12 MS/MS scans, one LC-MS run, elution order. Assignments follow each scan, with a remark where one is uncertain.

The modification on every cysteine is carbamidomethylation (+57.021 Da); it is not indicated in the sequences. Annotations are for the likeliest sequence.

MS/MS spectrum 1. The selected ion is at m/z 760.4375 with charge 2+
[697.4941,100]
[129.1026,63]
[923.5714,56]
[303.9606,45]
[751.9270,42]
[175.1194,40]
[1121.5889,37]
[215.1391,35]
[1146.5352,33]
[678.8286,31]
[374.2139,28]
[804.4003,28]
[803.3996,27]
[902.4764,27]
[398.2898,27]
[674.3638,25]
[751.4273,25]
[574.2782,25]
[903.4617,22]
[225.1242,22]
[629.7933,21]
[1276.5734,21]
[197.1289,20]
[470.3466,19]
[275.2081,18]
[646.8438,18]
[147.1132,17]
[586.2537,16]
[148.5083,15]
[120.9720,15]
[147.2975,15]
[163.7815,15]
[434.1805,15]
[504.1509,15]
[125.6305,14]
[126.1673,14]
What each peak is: nothing assigned
Candidate: unassigned

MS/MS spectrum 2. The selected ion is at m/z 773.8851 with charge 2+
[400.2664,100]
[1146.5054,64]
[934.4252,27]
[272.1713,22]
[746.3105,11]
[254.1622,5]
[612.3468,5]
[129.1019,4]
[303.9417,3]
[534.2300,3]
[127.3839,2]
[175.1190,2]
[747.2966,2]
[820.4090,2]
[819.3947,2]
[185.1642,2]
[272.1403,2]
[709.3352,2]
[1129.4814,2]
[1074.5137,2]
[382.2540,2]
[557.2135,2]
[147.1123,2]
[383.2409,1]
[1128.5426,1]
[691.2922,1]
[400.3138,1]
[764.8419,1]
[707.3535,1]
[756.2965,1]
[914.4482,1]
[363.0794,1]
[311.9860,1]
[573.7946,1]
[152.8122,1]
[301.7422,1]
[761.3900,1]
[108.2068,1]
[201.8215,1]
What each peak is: nothing assigned
Candidate: unassigned

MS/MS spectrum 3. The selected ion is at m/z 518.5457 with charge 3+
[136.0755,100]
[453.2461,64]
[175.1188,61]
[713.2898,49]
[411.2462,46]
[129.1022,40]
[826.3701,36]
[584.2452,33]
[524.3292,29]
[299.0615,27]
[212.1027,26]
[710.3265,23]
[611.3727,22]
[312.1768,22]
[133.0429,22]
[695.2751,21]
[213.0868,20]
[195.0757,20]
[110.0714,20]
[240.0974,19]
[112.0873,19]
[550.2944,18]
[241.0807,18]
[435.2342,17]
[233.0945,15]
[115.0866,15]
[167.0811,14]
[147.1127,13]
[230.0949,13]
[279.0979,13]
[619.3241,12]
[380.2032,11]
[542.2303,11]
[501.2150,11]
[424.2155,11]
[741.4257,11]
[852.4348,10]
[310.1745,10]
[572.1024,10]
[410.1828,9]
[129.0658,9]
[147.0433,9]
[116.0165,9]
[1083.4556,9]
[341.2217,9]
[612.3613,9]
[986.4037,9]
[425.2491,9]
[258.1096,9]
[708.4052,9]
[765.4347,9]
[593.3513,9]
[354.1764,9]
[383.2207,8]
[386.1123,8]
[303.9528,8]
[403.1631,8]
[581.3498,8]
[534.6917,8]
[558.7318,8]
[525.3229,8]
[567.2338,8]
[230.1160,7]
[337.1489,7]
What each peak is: nothing assigned
Candidate: no reliable match

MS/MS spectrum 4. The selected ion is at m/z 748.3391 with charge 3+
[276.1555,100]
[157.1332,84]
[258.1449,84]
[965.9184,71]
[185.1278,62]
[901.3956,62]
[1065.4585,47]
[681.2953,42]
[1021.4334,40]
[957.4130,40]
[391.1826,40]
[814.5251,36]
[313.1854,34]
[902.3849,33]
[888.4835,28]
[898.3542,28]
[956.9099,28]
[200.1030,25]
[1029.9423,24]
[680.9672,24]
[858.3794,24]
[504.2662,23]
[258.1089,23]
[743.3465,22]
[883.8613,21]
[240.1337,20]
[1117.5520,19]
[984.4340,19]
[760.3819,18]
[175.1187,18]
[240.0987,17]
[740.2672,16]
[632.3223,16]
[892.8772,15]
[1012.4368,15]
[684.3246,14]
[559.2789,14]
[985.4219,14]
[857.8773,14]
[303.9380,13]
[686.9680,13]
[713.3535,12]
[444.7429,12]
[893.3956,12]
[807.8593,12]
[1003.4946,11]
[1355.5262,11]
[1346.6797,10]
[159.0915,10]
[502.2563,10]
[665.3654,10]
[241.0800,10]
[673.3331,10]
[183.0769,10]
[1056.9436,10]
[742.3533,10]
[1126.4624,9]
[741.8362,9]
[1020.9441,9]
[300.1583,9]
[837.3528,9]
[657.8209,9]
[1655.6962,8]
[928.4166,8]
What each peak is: nothing assigned
Candidate: unidentified

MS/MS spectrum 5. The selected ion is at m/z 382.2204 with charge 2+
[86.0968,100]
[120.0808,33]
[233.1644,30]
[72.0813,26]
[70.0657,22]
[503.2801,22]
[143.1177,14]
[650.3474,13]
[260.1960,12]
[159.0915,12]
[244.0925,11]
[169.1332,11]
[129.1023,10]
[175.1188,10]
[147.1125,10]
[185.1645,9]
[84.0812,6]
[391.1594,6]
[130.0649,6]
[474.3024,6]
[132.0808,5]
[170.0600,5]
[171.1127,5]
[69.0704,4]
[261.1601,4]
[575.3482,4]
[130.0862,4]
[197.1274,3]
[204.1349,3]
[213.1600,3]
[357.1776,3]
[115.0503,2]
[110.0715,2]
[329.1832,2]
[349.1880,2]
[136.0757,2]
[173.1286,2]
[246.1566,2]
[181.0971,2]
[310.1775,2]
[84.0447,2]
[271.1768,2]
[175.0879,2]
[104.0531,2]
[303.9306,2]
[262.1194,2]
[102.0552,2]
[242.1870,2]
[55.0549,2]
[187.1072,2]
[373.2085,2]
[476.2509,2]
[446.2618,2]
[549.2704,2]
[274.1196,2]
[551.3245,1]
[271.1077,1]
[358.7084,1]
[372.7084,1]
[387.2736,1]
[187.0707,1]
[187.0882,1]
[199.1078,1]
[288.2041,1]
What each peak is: [(84.0447, "imm E-H2O"), (84.0812, "imm K-NH3"), (86.0968, "imm L/I"), (102.0552, "imm E"), (115.0503, "int GG"), (120.0808, "imm F"), (129.1023, "y(1)-H2O"), (130.0862, "y(1)-NH3"), (147.1125, "y(1)"), (187.0707, "int GE"), (233.1644, "a(2)"), (242.1870, "y(2)-H2O"), (244.0925, "int GGE"), (260.1960, "y(2)"), (261.1601, "b(2)"), (262.1194, "int FGG"), (357.1776, "int GGEI"), (391.1594, "int FGGE"), (446.2618, "y(4)"), (503.2801, "y(5)"), (650.3474, "y(6)")]
Candidate: IFGGEIK
Confidence: 80%

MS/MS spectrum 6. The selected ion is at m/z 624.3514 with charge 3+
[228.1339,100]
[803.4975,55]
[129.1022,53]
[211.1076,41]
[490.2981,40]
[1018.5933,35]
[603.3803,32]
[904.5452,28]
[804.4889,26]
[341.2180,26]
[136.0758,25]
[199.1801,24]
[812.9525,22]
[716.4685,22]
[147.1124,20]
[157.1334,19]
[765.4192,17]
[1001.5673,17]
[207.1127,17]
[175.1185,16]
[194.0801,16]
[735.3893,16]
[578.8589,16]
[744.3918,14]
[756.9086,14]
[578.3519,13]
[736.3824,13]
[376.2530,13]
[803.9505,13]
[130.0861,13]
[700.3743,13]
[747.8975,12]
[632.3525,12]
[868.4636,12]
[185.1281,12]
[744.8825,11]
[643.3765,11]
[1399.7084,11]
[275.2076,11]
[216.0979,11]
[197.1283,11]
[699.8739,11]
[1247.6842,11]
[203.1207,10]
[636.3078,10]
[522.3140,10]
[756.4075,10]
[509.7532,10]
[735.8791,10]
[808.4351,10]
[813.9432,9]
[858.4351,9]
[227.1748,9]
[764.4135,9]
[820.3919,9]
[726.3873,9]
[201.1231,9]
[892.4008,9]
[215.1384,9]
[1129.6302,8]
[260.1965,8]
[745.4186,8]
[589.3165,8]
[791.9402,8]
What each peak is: nothing assigned
Candidate: unknown

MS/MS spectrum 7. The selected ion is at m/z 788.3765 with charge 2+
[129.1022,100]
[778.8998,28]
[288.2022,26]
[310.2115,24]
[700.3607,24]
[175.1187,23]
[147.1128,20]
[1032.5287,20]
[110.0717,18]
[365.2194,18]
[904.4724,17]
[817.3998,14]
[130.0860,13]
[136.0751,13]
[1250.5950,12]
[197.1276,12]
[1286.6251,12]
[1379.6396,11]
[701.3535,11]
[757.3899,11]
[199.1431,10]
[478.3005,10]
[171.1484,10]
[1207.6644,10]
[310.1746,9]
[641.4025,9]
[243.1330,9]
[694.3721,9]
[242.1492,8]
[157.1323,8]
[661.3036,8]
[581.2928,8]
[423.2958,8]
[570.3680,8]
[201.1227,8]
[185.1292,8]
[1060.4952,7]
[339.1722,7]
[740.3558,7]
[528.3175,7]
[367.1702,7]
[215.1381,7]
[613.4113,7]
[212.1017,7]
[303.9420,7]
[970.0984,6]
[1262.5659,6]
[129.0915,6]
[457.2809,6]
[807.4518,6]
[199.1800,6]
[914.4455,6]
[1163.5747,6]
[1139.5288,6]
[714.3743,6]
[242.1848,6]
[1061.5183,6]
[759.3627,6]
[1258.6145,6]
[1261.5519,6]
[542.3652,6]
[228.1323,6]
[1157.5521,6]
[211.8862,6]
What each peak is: nothing assigned
Candidate: no confident match

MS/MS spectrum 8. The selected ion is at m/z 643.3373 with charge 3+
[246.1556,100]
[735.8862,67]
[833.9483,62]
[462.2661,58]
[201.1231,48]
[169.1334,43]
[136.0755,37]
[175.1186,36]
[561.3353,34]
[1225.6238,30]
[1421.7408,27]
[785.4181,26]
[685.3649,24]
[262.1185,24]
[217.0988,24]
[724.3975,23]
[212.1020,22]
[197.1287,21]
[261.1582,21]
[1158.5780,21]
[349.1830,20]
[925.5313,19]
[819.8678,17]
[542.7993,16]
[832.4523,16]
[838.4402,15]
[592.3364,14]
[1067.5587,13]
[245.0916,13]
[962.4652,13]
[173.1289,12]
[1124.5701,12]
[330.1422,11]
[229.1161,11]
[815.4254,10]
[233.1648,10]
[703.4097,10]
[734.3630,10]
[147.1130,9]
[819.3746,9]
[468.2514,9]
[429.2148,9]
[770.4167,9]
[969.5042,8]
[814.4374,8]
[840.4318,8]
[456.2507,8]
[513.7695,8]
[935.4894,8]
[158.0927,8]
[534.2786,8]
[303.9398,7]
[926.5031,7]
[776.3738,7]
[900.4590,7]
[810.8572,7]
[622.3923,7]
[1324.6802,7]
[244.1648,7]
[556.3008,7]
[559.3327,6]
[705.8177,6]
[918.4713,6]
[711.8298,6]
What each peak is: [(136.0755, "imm Y"), (158.0927, "y(1)-NH3"), (175.1186, "y(1)"), (245.0916, "b(2)-NH3"), (246.1556, "y(2)"), (262.1185, "b(2)"), (542.7993, "y(9) 2+"), (556.3008, "y(15) 3+"), (592.3364, "y(10) 2+"), (685.3649, "y(12) 2+"), (735.8862, "y(13) 2+"), (785.4181, "y(14) 2+"), (833.9483, "y(15) 2+"), (1067.5587, "y(9)-NH3")]
Candidate: FNPVTGEVPPRYPLDAR
Confidence: 99%
Mods: none
Precursor mass error: -2.7 ppm
Stretches of unproven order: F1-N2, G6-E7, P9-D15

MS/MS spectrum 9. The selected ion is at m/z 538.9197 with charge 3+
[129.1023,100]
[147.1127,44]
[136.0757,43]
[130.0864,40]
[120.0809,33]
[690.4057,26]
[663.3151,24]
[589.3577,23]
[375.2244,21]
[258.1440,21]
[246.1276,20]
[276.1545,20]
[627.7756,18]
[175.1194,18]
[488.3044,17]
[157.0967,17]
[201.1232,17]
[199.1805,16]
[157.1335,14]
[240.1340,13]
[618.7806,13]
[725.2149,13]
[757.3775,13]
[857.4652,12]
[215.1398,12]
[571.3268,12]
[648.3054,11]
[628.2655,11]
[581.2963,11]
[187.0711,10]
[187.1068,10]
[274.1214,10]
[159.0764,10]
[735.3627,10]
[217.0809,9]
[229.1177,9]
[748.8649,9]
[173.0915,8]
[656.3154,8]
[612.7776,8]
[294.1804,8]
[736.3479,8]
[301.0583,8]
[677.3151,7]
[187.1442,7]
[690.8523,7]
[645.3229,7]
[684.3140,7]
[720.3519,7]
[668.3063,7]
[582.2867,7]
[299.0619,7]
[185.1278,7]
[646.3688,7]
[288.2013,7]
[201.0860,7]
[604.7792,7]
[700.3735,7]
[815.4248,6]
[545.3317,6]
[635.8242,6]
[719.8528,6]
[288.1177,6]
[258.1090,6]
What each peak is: nothing assigned
Candidate: no peptide assigned

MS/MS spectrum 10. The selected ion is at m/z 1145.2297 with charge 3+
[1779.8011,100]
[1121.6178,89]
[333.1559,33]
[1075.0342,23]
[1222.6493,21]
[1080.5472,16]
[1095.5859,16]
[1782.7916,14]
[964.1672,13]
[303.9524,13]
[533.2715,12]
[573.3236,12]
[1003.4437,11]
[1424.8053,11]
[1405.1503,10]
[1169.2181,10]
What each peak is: nothing assigned
Candidate: no reliable match

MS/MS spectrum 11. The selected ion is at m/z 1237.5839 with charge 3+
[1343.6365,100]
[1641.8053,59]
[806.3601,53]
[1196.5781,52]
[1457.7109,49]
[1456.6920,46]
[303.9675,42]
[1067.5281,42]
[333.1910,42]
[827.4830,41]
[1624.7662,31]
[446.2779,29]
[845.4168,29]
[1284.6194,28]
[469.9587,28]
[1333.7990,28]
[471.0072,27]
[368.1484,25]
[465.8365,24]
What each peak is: [(333.1910, "y(2)"), (446.2779, "y(3)"), (806.3601, "b(7)"), (1067.5281, "y(9)"), (1196.5781, "y(10)"), (1343.6365, "y(11)"), (1456.6920, "b(12)"), (1624.7662, "y(29) 2+"), (1641.8053, "y(14)")]
Candidate: YNGKDEVCLTLYGDGAANQGQIFEAYNMAALWK
Confidence: 90%
Mods: only the fixed ones
Precursor mass error: +3.2 ppm
Stretches of unproven order: Y1-K4, D5-V7, C8-Y12, G13-Q19, G20-I22, A25-A30, W32-K33

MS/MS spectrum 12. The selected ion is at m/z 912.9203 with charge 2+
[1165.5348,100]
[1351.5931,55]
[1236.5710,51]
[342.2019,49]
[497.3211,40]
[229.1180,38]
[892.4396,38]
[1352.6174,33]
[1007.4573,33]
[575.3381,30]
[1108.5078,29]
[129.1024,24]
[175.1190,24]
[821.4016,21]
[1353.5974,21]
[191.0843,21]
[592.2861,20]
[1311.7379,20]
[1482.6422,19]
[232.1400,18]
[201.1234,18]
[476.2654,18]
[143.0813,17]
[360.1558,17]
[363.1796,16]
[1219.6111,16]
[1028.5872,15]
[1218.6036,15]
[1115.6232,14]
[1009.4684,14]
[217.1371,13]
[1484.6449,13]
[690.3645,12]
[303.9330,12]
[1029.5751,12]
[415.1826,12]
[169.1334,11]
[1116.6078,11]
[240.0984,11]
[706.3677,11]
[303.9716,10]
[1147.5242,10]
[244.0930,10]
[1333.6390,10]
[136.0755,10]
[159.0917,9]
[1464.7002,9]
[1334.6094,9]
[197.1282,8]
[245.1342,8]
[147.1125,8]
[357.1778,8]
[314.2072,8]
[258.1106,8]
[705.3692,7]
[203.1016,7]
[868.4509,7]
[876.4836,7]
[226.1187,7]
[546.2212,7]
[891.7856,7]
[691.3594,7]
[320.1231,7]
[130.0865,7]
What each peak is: nothing assigned
Candidate: no peptide assigned

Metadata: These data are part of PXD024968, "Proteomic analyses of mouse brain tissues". The sample was sourced from Mus musculus. Tissue proteins run briefly into an SDS-PAGE gel, single band excised, trypsin digested; label-free shotgun LC-MS/MS on a Q Exactive HF; Mascot search against mouse SwissProt. The proteins were cleaved with trypsin. MS instrument: Q Exactive HF | fragmentation: HCD.